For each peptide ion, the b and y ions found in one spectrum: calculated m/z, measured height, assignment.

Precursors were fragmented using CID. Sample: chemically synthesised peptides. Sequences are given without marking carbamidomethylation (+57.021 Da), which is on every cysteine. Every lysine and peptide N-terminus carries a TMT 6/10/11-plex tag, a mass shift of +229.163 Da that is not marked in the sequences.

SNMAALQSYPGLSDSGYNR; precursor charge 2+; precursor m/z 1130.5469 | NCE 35
431.245,10% <b2>;
509.247,2% <y4>;
562.286,19% <b3>;
596.279,68% <y5>;
633.323,34% <b4>;
704.360,47% <b5>;
711.306,4% <y6>;
798.338,11% <y7>;
817.444,39% <b6>;
911.422,4% <y8>;
945.503,46% <b7>;
968.443,9% <y9>;
1032.535,29% <b8>;
1065.496,100% <y10>;
1195.598,27% <b9>;
1228.559,21% <y11>;
1292.651,2% <b10>;
1315.591,40% <y12>;
1349.672,3% <b11>;
1443.650,19% <y13>;
1462.756,8% <b12>;
1549.788,2% <b13>;
1556.734,19% <y14>;
1627.771,18% <y15>;
1664.815,28% <b14>;
1698.808,10% <y16>;
1751.847,1% <b15>;
1829.849,4% <y17>;
1943.892,3% <y18>

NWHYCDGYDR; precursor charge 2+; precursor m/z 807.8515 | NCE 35
344.213,8% <b1>;
474.679,3% <y7²⁺>;
495.726,4% <b5²⁺>;
510.231,82% <y4>;
530.292,18% <b2>;
543.209,5% <y8²⁺>;
553.240,3% <b6²⁺>;
581.750,6% <b7²⁺>;
625.258,9% <y5>;
636.249,5% <y9²⁺>;
663.282,4% <b8²⁺>;
667.351,22% <b3>;
720.796,10% <b9²⁺>;
785.288,24% <y6>;
830.415,13% <b4>;
948.352,13% <y7>;
990.445,5% <b5>;
1085.411,9% <y8>;
1105.472,100% <b6>;
1162.494,1% <b7>;
1271.490,8% <y9>;
1325.557,1% <b8>;
1440.584,22% <b9>

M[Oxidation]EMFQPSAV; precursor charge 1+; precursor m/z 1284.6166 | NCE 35
506.248,3% <b2>;
637.289,7% <b3>;
784.357,15% <b4>;
912.416,100% <b5>;
1009.468,2% <b6>;
1096.500,9% <b7>;
1167.538,24% <b8>

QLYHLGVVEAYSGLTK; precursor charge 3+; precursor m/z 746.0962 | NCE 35
358.229,6% <b1>;
376.276,54% <y1>;
386.221,7% <b4²⁺>;
442.763,7% <b5²⁺>;
471.313,20% <b2>;
477.323,35% <y2>;
484.784,2% <y7²⁺>;
520.808,26% <b7²⁺>;
549.306,2% <y8²⁺>;
570.342,28% <b8²⁺>;
590.407,20% <y3>;
598.840,6% <y9²⁺>;
634.376,39% <b3>;
647.429,52% <y4>;
648.374,24% <y10²⁺>;
670.382,100% <b10²⁺>;
676.885,15% <y11²⁺>;
733.427,26% <y12²⁺>;
734.461,56% <y5>;
751.914,11% <b11²⁺>;
771.435,13% <b4>;
795.430,59% <b12²⁺>;
801.956,7% <y13²⁺>;
823.941,33% <b13²⁺>;
880.483,72% <b14²⁺>;
883.488,6% <y14²⁺>;
884.519,20% <b5>;
897.524,28% <y6>;
931.006,46% <b15²⁺>;
940.030,22% <y15²⁺>;
941.541,7% <b6>;
968.561,11% <y7>;
1040.609,93% <b7>;
1097.604,9% <y8>;
1139.677,2% <b8>;
1196.672,6% <y9>

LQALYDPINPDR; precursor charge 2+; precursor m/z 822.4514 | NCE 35
343.254,3% <b1>;
387.199,2% <y3>;
471.313,5% <b2>;
542.350,5% <b3>;
655.434,11% <b4>;
711.378,100% <y6>;
933.524,89% <b6>;
989.469,3% <y8>;
1102.553,2% <y9>;
1143.661,2% <b8>;
1173.590,3% <y10>;
1257.704,3% <b9>;
1301.648,2% <y11>;
1469.784,4% <b11>

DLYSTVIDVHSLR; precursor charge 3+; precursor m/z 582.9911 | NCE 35
175.119,2% <y1>;
256.651,12% <y4²⁺>;
288.203,5% <y2>;
306.185,25% <y5²⁺>;
345.197,14% <b1>;
363.698,22% <y6²⁺>;
375.235,36% <y3>;
420.240,37% <y7²⁺>;
458.281,22% <b2>;
469.775,38% <y8²⁺>;
512.294,63% <y4>;
520.298,6% <y9²⁺>;
563.814,40% <y10²⁺>;
611.362,31% <y5>;
621.345,33% <b3>;
686.869,38% <b10²⁺>;
701.888,6% <y12²⁺>;
708.377,20% <b4>;
726.389,100% <y6>;
730.385,15% <b11²⁺>;
786.927,12% <b12²⁺>;
809.424,56% <b5>;
839.473,81% <y7>;
908.493,36% <b6>;
938.542,15% <y8>;
1021.577,7% <b7>;
1039.589,4% <y9>;
1136.604,19% <b8>;
1235.672,4% <b9>

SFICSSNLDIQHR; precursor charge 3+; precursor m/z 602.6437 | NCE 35
175.119,5% <y1>;
277.164,19% <y4²⁺>;
312.178,23% <y2>;
317.202,3% <b1>;
334.677,9% <y5²⁺>;
391.219,13% <y6²⁺>;
440.236,39% <y3>;
448.241,19% <y7²⁺>;
464.271,26% <b2>;
491.757,18% <y8²⁺>;
535.273,23% <y9²⁺>;
553.320,44% <y4>;
577.355,71% <b3>;
615.288,5% <y10²⁺>;
668.347,100% <y5>;
671.830,3% <y11²⁺>;
737.385,36% <b4>;
745.364,3% <y12²⁺>;
781.432,44% <y6>;
816.406,20% <b12²⁺>;
824.417,23% <b5>;
895.474,25% <y7>;
911.449,15% <b6>;
982.506,9% <y8>;
1025.492,20% <b7>;
1069.538,7% <y9>;
1138.576,3% <b8>;
1253.603,12% <b9>;
1366.687,1% <b10>;
1494.746,1% <b11>

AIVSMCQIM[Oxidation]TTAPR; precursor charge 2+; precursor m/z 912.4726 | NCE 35
272.172,12% <y2>;
301.207,59% <b1>;
343.209,35% <y3>;
414.291,99% <b2>;
444.257,17% <y4>;
513.360,100% <b3>;
545.304,32% <y5>;
547.260,1% <y9²⁺>;
600.392,53% <b4>;
612.780,4% <y10²⁺>;
656.296,5% <y11²⁺>;
692.340,19% <y6>;
705.831,3% <y12²⁺>;
731.432,45% <b5>;
762.373,5% <y13²⁺>;
805.424,17% <y7>;
891.463,46% <b6>;
933.482,14% <y8>;
1019.522,45% <b7>;
1093.513,38% <y9>;
1132.606,59% <b8>;
1224.553,29% <y10>;
1279.641,17% <b9>;
1311.585,90% <y11>;
1380.689,10% <b10>;
1410.654,68% <y12>;
1481.736,31% <b11>;
1523.738,28% <y13>;
1552.773,13% <b12>;
1649.826,21% <b13>

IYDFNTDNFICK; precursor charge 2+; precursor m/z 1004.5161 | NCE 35
343.254,14% <b1>;
376.276,10% <y1>;
506.318,12% <b2>;
536.306,33% <y2>;
620.813,9% <y8²⁺>;
621.345,100% <b3>;
649.390,14% <y3>;
768.413,12% <b4>;
796.459,14% <y4>;
882.456,19% <b5>;
910.502,93% <y5>;
983.504,8% <b6>;
1025.529,14% <y6>;
1098.531,79% <b7>;
1126.576,21% <y7>;
1212.573,11% <b8>;
1240.619,21% <y8>;
1359.642,19% <b9>;
1387.688,88% <y9>;
1472.726,16% <b10>;
1502.715,20% <y10>;
1632.757,8% <b11>;
1665.778,31% <y11>

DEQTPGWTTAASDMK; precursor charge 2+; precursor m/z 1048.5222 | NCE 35
345.197,16% <b1>;
376.276,8% <y1>;
474.240,16% <b2>;
507.316,67% <y2>;
602.298,35% <b3>;
622.343,5% <y3>;
697.353,2% <y11²⁺>;
703.346,60% <b4>;
709.375,17% <y4>;
780.412,20% <y5>;
800.399,2% <b5>;
851.449,14% <y6>;
857.420,9% <b6>;
952.497,15% <y7>;
1053.545,5% <y8>;
1144.547,8% <b8>;
1239.624,7% <y9>;
1245.595,5% <b9>;
1296.646,7% <y10>;
1316.632,9% <b10>;
1387.669,10% <b11>;
1393.698,100% <y11>;
1474.701,2% <b12>;
1494.746,13% <y12>;
1589.728,36% <b13>;
1622.805,5% <y13>;
1720.769,5% <b14>;
1751.847,6% <y14>

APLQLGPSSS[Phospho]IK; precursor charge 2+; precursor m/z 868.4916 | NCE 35
301.207,37% <b1>;
376.276,91% <y1>;
398.260,2% <b2>;
464.241,15% <y6²⁺>;
489.360,47% <y2>;
511.344,14% <b3>;
549.294,7% <y8²⁺>;
613.323,9% <y9²⁺>;
639.403,32% <b4>;
656.358,6% <y3>;
669.865,36% <y10²⁺>;
718.392,36% <y11²⁺>;
743.390,23% <y4>;
752.487,63% <b5>;
809.508,100% <b6>;
830.422,34% <y5>;
927.475,20% <y6>;
984.496,24% <y7>;
993.593,10% <b8>;
1080.625,7% <b9>;
1097.581,13% <y8>;
1225.639,2% <y9>;
1247.623,9% <b10>;
1338.723,14% <y10>;
1360.708,31% <b11>;
1435.776,21% <y11>